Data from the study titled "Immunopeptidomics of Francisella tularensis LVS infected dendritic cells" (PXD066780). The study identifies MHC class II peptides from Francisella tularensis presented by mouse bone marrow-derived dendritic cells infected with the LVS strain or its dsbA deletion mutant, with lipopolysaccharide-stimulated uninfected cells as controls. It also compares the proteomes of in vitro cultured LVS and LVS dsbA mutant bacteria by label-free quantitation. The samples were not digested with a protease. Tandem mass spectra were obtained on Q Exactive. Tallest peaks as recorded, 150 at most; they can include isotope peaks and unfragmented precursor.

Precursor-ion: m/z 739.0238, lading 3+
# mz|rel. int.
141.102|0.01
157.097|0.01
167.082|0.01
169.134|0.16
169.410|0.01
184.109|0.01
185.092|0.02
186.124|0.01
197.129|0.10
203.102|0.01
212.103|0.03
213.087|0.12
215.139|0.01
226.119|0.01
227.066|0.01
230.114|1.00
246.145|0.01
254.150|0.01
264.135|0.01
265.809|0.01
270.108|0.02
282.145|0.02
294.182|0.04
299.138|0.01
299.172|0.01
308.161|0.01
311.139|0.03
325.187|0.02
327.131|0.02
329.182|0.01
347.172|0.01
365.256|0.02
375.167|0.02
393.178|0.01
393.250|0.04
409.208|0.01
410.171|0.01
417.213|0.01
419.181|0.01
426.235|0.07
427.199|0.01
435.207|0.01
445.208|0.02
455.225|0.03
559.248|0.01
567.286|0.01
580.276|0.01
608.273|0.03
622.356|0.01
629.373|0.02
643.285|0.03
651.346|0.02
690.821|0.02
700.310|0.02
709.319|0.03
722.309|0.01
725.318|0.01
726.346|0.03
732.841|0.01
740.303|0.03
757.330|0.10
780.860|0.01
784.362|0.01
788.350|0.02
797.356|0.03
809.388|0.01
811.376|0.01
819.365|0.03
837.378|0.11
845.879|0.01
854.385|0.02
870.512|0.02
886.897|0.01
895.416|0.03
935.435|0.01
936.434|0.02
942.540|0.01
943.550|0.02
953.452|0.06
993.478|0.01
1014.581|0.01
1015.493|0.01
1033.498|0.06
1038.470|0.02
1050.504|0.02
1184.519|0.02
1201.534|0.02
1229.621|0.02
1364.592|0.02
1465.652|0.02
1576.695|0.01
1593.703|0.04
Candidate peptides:
- GPDGKGMNPPSYYTQPVPVPN - 99%
Calculated mass: 2214.0416 Da
Precursor mass error: +3.6 ppm
Matched intensity: 77%
Bond coverage: 15 of 20
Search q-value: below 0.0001
Source protein: Lipopolysaccharide-induced tumor necrosis factor-alpha factor homolog (Litaf, Q9JLJ0)
Species: Mus musculus
Precursor neutral mass: 2214.050 Da
Interpreted peaks: {"230.114": "y2", "169.134": "internal PV-CO", "213.087": "y2-NH3", "757.330": "b8", "197.129": "internal PV", "426.235": "y4", "1033.498": "b20-NH3^2", "1593.703": "b15", "393.250": "internal PVPV", "294.182": "internal PVP", "455.225": "b5", "797.356": "b15^2", "643.285": "b7", "608.273": "internal PPSYY", "709.319": "internal PPSYYT", "212.103": "y2-H2O", "895.416": "b17^2", "1364.592": "b13", "854.385": "b9", "445.208": "internal PPSY", "1201.534": "b12", "185.092": "internal PS", "282.145": "internal PPS", "270.108": "b3", "325.187": "internal QPV", "1038.470": "b11", "327.131": "b4", "788.350": "b15-H2O^2", "1465.652": "b14", "375.167": "internal YTQ-H2O", "264.135": "internal PPS-H2O", "393.178": "internal YTQ", "186.124": "internal GK", "329.182": "y3", "993.478": "b19^2", "409.208": "y4-NH3", "622.356": "y6", "167.082": "internal PS-H2O", "935.435": "b18-NH3^2", "886.897": "b17-NH3^2", "845.879": "b16^2", "299.138": "a4", "226.119": "internal QP", "419.181": "b9-NH3^2", "157.097": "internal PS-CO"}